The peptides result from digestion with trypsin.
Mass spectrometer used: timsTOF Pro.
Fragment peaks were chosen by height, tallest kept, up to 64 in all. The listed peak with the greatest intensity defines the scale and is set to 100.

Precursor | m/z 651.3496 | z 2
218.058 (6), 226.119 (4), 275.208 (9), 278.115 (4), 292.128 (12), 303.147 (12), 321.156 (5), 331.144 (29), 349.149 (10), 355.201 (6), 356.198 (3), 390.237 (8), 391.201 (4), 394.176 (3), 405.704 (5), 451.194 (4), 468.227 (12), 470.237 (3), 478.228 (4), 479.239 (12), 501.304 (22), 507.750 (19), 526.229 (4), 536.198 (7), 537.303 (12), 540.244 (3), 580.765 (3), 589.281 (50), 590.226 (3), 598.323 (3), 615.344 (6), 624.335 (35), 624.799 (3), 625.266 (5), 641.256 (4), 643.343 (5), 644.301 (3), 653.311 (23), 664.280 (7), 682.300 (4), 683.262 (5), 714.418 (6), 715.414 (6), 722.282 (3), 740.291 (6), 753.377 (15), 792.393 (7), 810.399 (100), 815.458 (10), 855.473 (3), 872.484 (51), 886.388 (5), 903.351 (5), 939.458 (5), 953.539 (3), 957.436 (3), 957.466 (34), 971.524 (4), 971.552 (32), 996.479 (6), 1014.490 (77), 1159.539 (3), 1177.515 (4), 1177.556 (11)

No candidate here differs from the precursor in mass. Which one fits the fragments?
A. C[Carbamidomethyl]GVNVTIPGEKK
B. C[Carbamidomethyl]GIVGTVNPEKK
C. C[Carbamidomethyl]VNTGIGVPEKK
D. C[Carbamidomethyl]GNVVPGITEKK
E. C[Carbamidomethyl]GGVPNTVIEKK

B, which is C[Carbamidomethyl]GIVGTVNPEKK.

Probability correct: 99%
Identified fragments: 218.058 -> b2 | 275.208 -> y2 | 303.147 -> a3 | 331.144 -> b3 | 355.201 -> int PEK | 501.304 -> y4 | 598.323 -> y5-NH3 | 615.344 -> y5 | 714.418 -> y6 | 815.458 -> y7 | 872.484 -> y8 | 953.539 -> y9-H2O | 971.552 -> y9